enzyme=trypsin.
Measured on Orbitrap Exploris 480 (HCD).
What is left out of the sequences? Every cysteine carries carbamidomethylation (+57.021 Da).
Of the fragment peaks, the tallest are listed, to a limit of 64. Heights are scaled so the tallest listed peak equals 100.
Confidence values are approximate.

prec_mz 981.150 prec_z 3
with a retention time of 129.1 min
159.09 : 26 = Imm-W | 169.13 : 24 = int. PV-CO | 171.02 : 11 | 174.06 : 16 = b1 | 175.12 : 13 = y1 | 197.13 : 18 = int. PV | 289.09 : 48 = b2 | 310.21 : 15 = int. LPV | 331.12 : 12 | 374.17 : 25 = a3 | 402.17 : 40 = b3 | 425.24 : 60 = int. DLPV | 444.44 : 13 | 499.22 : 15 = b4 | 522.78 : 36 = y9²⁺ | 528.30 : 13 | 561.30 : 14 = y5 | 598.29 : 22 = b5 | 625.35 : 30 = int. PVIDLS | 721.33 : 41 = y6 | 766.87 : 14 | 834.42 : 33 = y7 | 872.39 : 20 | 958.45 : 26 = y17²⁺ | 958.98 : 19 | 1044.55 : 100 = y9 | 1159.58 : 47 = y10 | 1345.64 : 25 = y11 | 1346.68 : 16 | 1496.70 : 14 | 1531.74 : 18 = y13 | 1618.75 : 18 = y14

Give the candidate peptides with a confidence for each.
[+42.0106]-MDLPVIDLSPSLSGEWDPLLCAEVSR (secure, 99%)

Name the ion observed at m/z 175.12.
For m/z 175.12, the assignment is y1: the last residue (R), charge 1+.

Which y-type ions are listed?
y1, y5, y6, y7, y9, y10, y11, y13, y14 and y17.